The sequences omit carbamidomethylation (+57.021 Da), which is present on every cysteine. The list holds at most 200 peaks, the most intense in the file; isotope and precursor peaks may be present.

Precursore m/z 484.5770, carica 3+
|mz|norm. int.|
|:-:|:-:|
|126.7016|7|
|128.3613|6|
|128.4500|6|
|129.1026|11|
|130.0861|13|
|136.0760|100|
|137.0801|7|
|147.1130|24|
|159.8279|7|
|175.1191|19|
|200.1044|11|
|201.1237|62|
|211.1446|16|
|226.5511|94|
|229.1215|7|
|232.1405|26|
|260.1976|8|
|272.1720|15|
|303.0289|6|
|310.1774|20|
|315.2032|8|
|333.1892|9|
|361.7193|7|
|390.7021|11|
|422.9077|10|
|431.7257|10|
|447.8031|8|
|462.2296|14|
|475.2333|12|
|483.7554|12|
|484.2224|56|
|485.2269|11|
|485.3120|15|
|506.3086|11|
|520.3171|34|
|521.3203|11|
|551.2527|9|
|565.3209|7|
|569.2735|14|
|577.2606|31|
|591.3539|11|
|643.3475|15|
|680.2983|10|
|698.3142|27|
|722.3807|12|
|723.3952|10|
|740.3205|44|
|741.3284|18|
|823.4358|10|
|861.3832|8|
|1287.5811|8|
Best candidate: ERPEGEYAPLYK (very high)
Modified residues: none | Molecular formula: C66H98N16O21 | Mass error: -0.1 ppm | Explained intensity: 33% | Bonds covered: 6 of 11 | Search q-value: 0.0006 | From protein: NADP-dependent oxidoreductase domain-containing protein (FOMPIDRAFT_1022371, S8FQ17) | Position in protein: 197-208 | Observed mass: 1450.709 Da | Residues whose order the peaks leave open: E1-G5, P9-L10
Fragment matches:
m/z 129.10: y1-18
m/z 130.09: y1-17
m/z 136.08: Imm-Y
m/z 137.08: Imm-Y isotope
m/z 147.11: y1
m/z 310.18: y2
m/z 462.23: y8-17^2+
m/z 520.32: y4
m/z 521.32: y4 isotope
m/z 551.25: b5-18
m/z 569.27: b5
m/z 591.35: y5
m/z 680.30: b6-18
m/z 698.31: b6
m/z 861.38: b7

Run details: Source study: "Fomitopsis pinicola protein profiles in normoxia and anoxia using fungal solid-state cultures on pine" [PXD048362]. Source organism: Fomitopsis pinicola. The proteins had been digested by trypsin. The mass spectrometer was Orbitrap Exploris 480.